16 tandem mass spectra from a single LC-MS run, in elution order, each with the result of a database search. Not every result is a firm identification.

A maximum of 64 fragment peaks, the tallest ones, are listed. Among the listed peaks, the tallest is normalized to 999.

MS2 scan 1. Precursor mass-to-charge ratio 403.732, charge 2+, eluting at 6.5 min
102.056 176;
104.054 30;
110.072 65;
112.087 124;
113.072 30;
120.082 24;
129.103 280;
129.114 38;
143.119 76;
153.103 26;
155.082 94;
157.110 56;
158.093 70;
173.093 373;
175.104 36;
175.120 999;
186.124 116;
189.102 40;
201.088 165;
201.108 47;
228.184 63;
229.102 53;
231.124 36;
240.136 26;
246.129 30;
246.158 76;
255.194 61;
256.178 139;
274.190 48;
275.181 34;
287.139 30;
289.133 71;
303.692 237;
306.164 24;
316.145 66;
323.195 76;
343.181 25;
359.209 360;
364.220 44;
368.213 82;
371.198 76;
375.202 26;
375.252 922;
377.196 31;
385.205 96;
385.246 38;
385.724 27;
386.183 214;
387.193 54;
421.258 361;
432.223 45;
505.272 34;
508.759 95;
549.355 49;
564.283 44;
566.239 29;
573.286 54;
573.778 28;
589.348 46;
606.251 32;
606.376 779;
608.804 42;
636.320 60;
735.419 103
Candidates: {"AEGKFVR": 0.99}
Marked peaks:
m/z 102.056: imm E
m/z 112.087: imm R-NH3
m/z 120.082: imm F
m/z 129.114: imm R
m/z 157.110: y1-H2O
m/z 158.093: y1-NH3
m/z 173.093: a2
m/z 175.120: y1
m/z 186.124: internal-GK
m/z 201.088: b2
m/z 256.178: y2-H2O
m/z 274.190: y2
m/z 275.181: y4²⁺
m/z 303.692: y5²⁺
m/z 359.209: y6-H2O²⁺
m/z 368.213: y6²⁺
m/z 421.258: y3
m/z 549.355: y4
m/z 589.348: y5-NH3
m/z 606.376: y5
m/z 735.419: y6

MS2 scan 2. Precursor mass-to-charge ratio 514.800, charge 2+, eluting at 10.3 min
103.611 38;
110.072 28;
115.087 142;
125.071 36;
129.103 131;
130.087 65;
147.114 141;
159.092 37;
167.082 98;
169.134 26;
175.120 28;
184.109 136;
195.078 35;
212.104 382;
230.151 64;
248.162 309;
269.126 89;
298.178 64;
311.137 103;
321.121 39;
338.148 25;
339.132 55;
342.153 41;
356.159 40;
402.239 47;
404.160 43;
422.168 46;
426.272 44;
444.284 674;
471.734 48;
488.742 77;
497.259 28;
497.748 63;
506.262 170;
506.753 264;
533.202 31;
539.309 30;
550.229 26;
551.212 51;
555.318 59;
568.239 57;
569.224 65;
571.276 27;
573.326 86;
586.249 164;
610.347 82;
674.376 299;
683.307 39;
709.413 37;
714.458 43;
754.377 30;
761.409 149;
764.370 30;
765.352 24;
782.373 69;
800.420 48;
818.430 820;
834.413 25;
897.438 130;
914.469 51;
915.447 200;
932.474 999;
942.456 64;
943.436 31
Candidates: {"WQALKPGTK": 0.90}
Marked peaks:
m/z 129.103: y1-H2O
m/z 130.087: y1-NH3
m/z 147.114: y1
m/z 159.092: imm W
m/z 230.151: y2-H2O
m/z 248.162: y2
m/z 402.239: y4
m/z 610.347: b5-NH3
m/z 714.458: y7

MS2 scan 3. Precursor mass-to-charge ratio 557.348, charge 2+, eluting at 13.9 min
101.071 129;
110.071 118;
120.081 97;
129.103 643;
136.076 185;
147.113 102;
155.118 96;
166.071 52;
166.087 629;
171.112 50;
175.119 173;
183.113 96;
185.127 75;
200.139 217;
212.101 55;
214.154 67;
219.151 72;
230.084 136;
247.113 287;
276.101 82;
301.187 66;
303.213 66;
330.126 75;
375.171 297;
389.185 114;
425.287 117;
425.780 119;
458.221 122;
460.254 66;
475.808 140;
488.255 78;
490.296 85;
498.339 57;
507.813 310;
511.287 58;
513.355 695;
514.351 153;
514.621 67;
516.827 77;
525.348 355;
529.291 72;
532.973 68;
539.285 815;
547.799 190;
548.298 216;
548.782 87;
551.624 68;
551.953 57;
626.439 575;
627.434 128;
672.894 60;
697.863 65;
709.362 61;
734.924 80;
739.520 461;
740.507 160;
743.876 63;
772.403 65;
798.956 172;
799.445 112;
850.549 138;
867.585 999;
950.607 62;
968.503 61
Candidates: {"VM(+15.99)QILPIRK": 0.99}
Marked peaks:
m/z 101.071: imm Q
m/z 129.103: y1-H2O
m/z 147.113: y1
m/z 183.113: b2-CH4SO
m/z 247.113: b2
m/z 303.213: y2
m/z 375.171: b3
m/z 389.185: internal-M(+15.99)QI
m/z 425.780: y7-NH3²⁺
m/z 488.255: b4
m/z 507.813: y8²⁺
m/z 513.355: y4
m/z 525.348: precursor-CH4SO²⁺
m/z 626.439: y5
m/z 739.520: y6
m/z 850.549: y7-NH3
m/z 867.585: y7

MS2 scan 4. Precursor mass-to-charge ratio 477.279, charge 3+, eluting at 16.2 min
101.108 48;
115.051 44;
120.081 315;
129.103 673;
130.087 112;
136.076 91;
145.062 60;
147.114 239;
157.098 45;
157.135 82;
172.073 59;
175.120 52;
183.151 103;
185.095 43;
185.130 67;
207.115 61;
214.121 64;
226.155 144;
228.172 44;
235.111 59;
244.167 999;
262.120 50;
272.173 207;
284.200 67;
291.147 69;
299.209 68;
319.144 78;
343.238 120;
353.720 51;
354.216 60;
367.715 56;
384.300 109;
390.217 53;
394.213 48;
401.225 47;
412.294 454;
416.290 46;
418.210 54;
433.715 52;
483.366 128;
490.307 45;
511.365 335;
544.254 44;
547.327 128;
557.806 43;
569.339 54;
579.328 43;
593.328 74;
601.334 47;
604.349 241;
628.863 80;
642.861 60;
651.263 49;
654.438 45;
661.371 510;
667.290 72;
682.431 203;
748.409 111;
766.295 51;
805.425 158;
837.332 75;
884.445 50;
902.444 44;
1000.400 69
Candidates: {"KVAIVNGSGGGFVPK": 0.99}
Marked peaks:
m/z 101.108: a1
m/z 115.051: internal-GG
m/z 120.081: imm F
m/z 129.103: y1-H2O
m/z 130.087: y1-NH3
m/z 145.062: internal-GS
m/z 147.114: y1
m/z 157.135: internal-AI-CO
m/z 172.073: internal-NG
m/z 185.130: internal-AI
m/z 214.121: internal-VN
m/z 226.155: y2-H2O
m/z 228.172: b2
m/z 244.167: y2
m/z 262.120: internal-GGF
m/z 284.200: internal-VAI
m/z 299.209: b3
m/z 319.144: internal-GGGF
m/z 343.238: y3
m/z 384.300: a4
m/z 394.213: y9-H2O²⁺
m/z 412.294: b4
m/z 483.366: a5
m/z 490.307: y4
m/z 511.365: b5
m/z 547.327: y5
m/z 557.806: y12-NH3²⁺
m/z 604.349: y6
m/z 642.861: y14-NH3²⁺
m/z 654.438: a7
m/z 661.371: y7
m/z 682.431: b7
m/z 748.409: y8
m/z 805.425: y9
m/z 902.444: y10-NH3

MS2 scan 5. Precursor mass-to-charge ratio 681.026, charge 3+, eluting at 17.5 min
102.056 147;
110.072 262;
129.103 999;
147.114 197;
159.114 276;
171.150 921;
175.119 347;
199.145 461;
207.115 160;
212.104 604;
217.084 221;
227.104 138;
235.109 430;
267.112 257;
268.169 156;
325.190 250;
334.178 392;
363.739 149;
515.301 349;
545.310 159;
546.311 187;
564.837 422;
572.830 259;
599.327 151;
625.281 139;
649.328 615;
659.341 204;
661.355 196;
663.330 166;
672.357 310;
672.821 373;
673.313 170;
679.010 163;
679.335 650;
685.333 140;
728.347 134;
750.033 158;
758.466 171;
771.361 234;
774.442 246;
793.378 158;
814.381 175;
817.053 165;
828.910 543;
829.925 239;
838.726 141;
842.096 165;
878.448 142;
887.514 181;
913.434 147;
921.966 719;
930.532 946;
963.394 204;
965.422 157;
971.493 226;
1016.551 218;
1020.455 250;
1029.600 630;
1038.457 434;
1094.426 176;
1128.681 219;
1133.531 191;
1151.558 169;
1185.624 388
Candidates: {"VVSVGDDAITIDKESHVEK": 0.90}
Marked peaks:
m/z 102.056: imm E
m/z 110.072: imm H
m/z 129.103: y1-H2O
m/z 147.114: y1
m/z 171.150: a2
m/z 199.145: b2
m/z 268.169: b3-H2O
m/z 599.327: y5
m/z 828.910: y15²⁺
m/z 878.448: y16²⁺
m/z 913.434: y17-NH3²⁺
m/z 921.966: y17²⁺
m/z 971.493: y8
m/z 1185.624: y10
Probably mixed in: AYVVGVLKEGAEK/2 at m/z 681.89, with b2 235.109, b3 334.178, y6 661.355, y7 774.442, y9 930.532, y10 1029.600

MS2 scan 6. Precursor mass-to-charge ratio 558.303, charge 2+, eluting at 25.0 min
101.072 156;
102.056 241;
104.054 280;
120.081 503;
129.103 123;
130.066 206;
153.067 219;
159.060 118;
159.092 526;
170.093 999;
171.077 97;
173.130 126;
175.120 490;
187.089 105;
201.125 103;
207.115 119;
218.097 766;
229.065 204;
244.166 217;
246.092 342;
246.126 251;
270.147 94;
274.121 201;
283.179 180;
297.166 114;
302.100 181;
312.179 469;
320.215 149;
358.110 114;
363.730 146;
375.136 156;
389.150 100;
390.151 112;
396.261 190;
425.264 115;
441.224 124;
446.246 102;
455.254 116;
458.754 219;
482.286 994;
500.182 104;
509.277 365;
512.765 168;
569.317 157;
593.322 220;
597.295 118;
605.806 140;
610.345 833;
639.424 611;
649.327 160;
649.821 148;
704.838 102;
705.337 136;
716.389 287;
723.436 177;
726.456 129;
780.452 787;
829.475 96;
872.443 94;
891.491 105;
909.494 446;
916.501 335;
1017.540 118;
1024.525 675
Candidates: {"(-17.03)-QMFSPGKLPK": 0.90}
Marked peaks:
m/z 101.072: imm Q
m/z 104.054: imm M
m/z 120.081: imm F
m/z 129.103: y1-H2O
m/z 244.166: y2
m/z 320.215: y6²⁺
m/z 363.730: y7²⁺
m/z 390.151: b3
m/z 639.424: y6
m/z 726.456: y7
m/z 872.443: b8
Probably mixed in: NMESWDEGLQGIHR/3 at m/z 557.93, with y1 175.120, b2 246.092, y2 312.179, b3 375.136, y3 425.264, y4 482.286, y5 610.345, y6 723.436, y7 780.452, y8 909.494, y9 1024.525

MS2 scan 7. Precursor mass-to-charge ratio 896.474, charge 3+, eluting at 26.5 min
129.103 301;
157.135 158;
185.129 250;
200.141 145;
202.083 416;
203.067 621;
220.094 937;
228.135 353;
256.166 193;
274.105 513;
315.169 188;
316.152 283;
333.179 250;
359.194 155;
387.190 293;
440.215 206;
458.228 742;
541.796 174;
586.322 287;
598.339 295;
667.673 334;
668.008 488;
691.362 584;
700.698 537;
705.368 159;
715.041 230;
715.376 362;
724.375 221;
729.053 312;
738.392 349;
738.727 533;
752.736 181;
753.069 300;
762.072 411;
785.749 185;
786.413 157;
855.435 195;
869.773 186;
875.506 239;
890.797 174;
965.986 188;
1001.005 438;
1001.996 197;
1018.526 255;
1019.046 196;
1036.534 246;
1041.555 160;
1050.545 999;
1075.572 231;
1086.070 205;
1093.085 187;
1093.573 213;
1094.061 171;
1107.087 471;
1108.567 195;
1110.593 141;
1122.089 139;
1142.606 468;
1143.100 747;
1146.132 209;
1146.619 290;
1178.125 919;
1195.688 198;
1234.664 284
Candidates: {"TGDLAKPGDKVLGTKEM(+15.99)GDAVLAALNS": 0.99}
Marked peaks:
m/z 157.135: internal-LA-CO
m/z 185.129: internal-LA
m/z 200.141: internal-AK
m/z 202.083: y2-H2O
m/z 203.067: y2-NH3
m/z 220.094: y2
m/z 228.135: internal-LN
m/z 256.166: internal-LAA
m/z 274.105: b3
m/z 315.169: y3-H2O
m/z 316.152: y3-NH3
m/z 333.179: y3
m/z 359.194: a4
m/z 387.190: b4
m/z 440.215: b5-H2O
m/z 458.228: b5
m/z 541.796: b11²⁺
m/z 586.322: b6
m/z 598.339: b12²⁺
m/z 855.435: b9
m/z 890.797: precursor-NH3³⁺
m/z 965.986: y19-NH3²⁺
m/z 1001.005: b20²⁺
m/z 1050.545: b21²⁺
m/z 1107.087: b22²⁺
m/z 1142.606: b23²⁺
m/z 1143.100: b23²⁺ iso1
m/z 1178.125: b24²⁺
m/z 1195.688: b12
m/z 1234.664: b25²⁺

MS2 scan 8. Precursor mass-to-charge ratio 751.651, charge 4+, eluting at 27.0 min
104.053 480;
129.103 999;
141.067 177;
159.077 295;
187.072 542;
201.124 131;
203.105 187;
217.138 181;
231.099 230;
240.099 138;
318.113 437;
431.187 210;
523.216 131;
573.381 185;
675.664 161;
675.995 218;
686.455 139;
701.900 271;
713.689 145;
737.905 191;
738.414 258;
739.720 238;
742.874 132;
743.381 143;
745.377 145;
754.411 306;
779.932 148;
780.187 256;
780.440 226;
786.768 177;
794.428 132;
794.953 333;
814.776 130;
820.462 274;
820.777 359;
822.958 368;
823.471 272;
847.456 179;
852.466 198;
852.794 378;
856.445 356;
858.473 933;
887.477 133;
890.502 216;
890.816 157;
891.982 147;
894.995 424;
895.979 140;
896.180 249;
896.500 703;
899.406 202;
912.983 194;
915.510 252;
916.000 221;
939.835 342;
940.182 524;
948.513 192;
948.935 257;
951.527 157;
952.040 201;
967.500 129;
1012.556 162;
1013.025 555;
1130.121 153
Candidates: {"GEMLNTVDNKIAESVSSDKDIAIAQKVK": 0.90}
Marked peaks:
m/z 104.053: imm M
m/z 129.103: y1-H2O
m/z 159.077: a2
m/z 187.072: b2
m/z 318.113: b3
m/z 431.187: b4
m/z 573.381: y5
m/z 686.455: y6
m/z 701.900: y13²⁺
m/z 786.768: y22³⁺
m/z 794.953: y15²⁺
m/z 820.462: y23³⁺
m/z 858.473: y24³⁺
m/z 894.995: y17²⁺
m/z 939.835: y26³⁺
m/z 951.527: y18²⁺
m/z 1130.121: y21²⁺

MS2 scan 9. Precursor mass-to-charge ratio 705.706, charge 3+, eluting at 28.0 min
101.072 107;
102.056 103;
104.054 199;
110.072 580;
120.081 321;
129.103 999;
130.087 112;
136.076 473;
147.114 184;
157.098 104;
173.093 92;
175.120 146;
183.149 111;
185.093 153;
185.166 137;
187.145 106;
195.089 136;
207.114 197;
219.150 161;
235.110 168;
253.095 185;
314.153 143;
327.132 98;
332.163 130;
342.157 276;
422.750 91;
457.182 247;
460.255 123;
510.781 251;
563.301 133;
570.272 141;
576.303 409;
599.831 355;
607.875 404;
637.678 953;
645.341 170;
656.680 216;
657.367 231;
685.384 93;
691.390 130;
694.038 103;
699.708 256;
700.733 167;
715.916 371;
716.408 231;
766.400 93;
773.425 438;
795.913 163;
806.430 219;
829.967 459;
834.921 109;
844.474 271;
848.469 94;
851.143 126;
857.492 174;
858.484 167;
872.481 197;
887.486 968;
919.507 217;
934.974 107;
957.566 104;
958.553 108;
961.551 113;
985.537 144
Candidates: {"FGHDIDTDVIIPARYLNR": 0.90}
Marked peaks:
m/z 110.072: imm H
m/z 120.081: imm F
m/z 136.076: imm Y
m/z 175.120: y1
m/z 342.157: b3
m/z 457.182: b4
m/z 570.272: b5
m/z 607.875: y10²⁺
m/z 637.678: y16³⁺
m/z 699.708: precursor-H2O³⁺
m/z 715.916: y12²⁺
m/z 773.425: y13²⁺
m/z 829.967: y14²⁺
m/z 872.481: y7-NH3
m/z 887.486: y15²⁺

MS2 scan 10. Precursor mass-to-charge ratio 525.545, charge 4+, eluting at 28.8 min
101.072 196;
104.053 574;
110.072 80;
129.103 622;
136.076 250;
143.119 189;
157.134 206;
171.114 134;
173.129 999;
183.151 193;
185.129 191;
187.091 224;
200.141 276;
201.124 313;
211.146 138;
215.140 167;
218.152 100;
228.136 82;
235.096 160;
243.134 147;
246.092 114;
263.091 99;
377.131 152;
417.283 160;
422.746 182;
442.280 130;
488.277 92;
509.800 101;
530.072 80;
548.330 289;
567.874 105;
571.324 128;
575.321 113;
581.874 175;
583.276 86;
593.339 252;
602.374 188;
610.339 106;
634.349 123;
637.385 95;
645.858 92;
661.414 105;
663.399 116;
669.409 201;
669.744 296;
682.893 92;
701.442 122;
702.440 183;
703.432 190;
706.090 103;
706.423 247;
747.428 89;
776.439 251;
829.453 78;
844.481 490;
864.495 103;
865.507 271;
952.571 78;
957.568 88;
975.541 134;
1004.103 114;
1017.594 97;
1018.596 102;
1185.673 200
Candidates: {"SLLEEDKVPLAQDLMAKAK": 0.90}
Marked peaks:
m/z 101.072: imm Q
m/z 104.053: imm M
m/z 129.103: y1-H2O
m/z 173.129: a2
m/z 200.141: y2-H2O
m/z 201.124: b2
m/z 218.152: y2
m/z 417.283: y4
m/z 488.277: y9²⁺
m/z 548.330: y5
m/z 593.339: y11²⁺
m/z 634.349: y12-NH3²⁺
m/z 661.414: y6
m/z 776.439: y7
m/z 975.541: y9
m/z 1185.673: y11

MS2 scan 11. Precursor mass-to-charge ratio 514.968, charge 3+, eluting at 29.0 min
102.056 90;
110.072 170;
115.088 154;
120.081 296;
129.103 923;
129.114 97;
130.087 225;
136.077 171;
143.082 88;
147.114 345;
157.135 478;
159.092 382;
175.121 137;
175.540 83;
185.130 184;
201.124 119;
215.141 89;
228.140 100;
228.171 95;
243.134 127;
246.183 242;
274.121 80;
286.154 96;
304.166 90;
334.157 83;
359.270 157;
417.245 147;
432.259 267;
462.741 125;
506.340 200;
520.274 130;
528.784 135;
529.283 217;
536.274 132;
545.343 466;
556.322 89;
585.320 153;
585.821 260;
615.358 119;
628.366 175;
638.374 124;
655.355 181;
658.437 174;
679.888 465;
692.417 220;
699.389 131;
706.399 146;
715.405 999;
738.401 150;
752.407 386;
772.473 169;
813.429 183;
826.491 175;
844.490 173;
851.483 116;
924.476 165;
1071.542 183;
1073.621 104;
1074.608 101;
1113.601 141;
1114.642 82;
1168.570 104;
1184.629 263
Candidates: {"LAERPANVWFIVK": 0.99}
Marked peaks:
m/z 102.056: imm E
m/z 120.081: imm F
m/z 129.103: y1-H2O
m/z 129.114: imm R
m/z 130.087: y1-NH3
m/z 147.114: y1
m/z 157.135: a2
m/z 159.092: imm W
m/z 185.130: b2
m/z 228.171: y2-H2O
m/z 246.183: y2
m/z 286.154: internal-ER
m/z 334.157: internal-WF
m/z 359.270: y3
m/z 506.340: y4
m/z 679.888: y11²⁺
m/z 692.417: y5
m/z 706.399: y12-H2O²⁺
m/z 715.405: y12²⁺
m/z 752.407: b7
m/z 851.483: b8
m/z 1073.621: y9
m/z 1184.629: b10

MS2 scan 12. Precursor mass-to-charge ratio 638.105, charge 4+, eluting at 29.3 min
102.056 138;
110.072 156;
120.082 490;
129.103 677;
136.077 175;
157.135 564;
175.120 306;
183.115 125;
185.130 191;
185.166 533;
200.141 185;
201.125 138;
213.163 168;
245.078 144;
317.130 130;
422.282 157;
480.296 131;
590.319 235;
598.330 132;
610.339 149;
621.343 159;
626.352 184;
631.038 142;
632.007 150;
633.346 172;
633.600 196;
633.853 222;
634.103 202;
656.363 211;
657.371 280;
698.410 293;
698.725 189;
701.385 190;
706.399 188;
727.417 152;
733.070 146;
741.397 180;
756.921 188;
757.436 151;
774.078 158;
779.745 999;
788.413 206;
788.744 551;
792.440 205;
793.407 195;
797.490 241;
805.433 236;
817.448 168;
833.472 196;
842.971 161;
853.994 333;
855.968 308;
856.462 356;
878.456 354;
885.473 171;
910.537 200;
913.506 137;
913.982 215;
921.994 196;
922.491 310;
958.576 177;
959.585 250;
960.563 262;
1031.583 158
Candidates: {"VIDESDALTNKLYDEIRAKTVR": 0.90}
Marked peaks:
m/z 102.056: imm E
m/z 136.077: imm Y
m/z 175.120: y1
m/z 185.166: a2
m/z 213.163: b2
m/z 422.282: y7²⁺
m/z 631.038: y16³⁺
m/z 633.600: precursor-H2O⁴⁺
m/z 633.853: precursor-NH3⁴⁺
m/z 634.103: precursor-NH3⁴⁺ iso1
m/z 741.397: y19³⁺
m/z 779.745: y20³⁺
m/z 792.440: b21³⁺
m/z 817.448: y21³⁺
m/z 853.994: y14²⁺
m/z 910.537: y15²⁺

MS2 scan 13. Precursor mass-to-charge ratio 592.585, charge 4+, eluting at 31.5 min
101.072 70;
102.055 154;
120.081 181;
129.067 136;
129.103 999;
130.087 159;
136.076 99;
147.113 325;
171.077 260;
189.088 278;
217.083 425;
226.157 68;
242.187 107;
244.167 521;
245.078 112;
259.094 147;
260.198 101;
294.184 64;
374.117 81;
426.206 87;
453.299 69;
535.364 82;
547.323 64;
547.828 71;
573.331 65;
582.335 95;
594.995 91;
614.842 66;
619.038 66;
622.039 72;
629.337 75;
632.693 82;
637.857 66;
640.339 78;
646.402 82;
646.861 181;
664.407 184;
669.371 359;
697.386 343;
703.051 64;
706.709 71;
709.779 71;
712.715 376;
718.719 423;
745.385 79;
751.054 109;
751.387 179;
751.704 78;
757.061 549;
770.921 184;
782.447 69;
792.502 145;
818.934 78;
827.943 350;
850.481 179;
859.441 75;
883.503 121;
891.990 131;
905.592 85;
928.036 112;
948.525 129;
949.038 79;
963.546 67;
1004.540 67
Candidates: {"QAASGYGKLLGDLPLTLPGRDPK": 0.90}
Marked peaks:
m/z 101.072: a1
m/z 129.103: y1-H2O
m/z 130.087: y1-NH3
m/z 136.076: imm Y
m/z 147.113: y1
m/z 226.157: y2-H2O
m/z 244.167: y2
m/z 547.323: y10²⁺
m/z 547.828: y10²⁺ iso1
m/z 669.371: y6
m/z 859.441: b9-NH3
m/z 883.503: y8

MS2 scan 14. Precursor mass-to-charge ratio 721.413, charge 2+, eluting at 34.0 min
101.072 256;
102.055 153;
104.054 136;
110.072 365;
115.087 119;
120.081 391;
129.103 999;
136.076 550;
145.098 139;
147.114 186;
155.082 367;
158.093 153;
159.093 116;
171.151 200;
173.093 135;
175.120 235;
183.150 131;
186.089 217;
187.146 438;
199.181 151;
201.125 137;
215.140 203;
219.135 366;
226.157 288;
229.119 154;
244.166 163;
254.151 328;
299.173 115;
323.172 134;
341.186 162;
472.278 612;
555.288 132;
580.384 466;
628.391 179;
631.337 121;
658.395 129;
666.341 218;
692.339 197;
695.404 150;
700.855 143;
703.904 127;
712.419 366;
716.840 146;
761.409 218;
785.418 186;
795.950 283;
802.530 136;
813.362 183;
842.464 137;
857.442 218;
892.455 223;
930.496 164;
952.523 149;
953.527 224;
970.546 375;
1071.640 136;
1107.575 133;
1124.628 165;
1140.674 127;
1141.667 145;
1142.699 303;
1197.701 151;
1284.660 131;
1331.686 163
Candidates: {"QFDPKGILAPGVSL": 0.60, "something unlisted": 0.40}
Marked peaks:
m/z 101.072: a1
m/z 120.081: imm F
m/z 201.125: y2-H2O
m/z 219.135: y2
m/z 472.278: y5
m/z 952.523: b9-H2O
m/z 953.527: b9-NH3
m/z 970.546: b9
m/z 1107.575: b11-NH3
m/z 1124.628: b11

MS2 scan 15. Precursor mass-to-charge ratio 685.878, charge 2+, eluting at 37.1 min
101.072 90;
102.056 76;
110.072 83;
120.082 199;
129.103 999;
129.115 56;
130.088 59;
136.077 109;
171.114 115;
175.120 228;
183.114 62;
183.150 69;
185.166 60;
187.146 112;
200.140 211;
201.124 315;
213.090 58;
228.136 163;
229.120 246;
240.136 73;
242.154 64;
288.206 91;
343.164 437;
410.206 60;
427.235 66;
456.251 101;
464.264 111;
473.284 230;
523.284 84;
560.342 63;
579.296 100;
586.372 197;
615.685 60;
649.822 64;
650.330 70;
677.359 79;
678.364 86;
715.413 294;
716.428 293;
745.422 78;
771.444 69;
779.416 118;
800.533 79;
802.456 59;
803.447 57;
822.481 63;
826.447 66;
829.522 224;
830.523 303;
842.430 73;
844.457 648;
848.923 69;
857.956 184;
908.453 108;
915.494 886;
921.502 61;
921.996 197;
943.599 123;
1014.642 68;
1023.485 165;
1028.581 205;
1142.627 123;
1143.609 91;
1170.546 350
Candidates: {"DLNLAEELGQLR": 0.90}
Marked peaks:
m/z 101.072: imm Q
m/z 102.056: imm E
m/z 129.115: imm R
m/z 175.120: y1
m/z 201.124: a2
m/z 229.120: b2
m/z 288.206: y2
m/z 343.164: b3
m/z 456.251: b4
m/z 473.284: y4
m/z 586.372: y5
m/z 677.359: precursor-NH3²⁺
m/z 715.413: y6
m/z 826.447: y7-H2O
m/z 844.457: y7
m/z 915.494: y8
m/z 1028.581: y9
m/z 1142.627: y10
Probably mixed in: AKFDETVDAAFR/2 at m/z 685.34, with b2 200.140, y4 464.264, y5 579.296, y6 678.364, y7 779.416, y8 908.453, y9 1023.485, y10 1170.546

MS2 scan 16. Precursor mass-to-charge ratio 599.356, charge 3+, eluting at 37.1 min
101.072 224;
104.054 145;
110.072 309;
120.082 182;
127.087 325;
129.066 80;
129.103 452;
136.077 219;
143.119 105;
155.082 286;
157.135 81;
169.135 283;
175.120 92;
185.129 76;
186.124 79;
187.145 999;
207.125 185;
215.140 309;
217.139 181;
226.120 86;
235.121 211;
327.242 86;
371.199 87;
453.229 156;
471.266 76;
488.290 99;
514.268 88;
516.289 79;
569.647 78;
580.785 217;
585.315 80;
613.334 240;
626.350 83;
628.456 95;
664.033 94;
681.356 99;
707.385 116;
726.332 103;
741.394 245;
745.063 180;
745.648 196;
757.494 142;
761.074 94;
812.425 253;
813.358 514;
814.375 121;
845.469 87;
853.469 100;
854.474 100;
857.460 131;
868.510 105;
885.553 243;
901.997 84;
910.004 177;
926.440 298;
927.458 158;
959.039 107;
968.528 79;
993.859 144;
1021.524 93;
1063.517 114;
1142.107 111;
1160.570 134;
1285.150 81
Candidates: {"RDELVQAVQELVRIK": 0.90}
Marked peaks:
m/z 101.072: imm Q
m/z 129.103: y1-H2O
m/z 371.199: b6²⁺
m/z 514.268: b4
m/z 613.334: b5
m/z 628.456: y5
m/z 741.394: b6
m/z 757.494: y6
m/z 812.425: b7
m/z 885.553: y7

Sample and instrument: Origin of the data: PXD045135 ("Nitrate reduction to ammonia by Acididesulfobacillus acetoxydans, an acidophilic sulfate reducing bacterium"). Sample organism: Acididesulfobacillus acetoxydans. Acididesulfobacillus acetoxydans, an acidophilic sulfate reducer, was grown with nitrate or sulfate as electron acceptor to find enzymes of dissimilatory nitrate reduction to ammonium. Comparative proteomics of four biological replicates per condition was performed. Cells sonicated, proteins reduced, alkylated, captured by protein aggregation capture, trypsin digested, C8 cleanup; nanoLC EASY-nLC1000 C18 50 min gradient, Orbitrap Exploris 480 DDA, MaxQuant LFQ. Recorded for this sample: strain: DSM 29876; material: cells; medium: anoxic basal medium with glycerol and yeast extract; time: mid-exponential phase; treatment: sulfate as electron acceptor (20 mM sulfate). Cleavage enzyme: trypsin. Spectra were recorded on Orbitrap Exploris 480 using HCD fragmentation.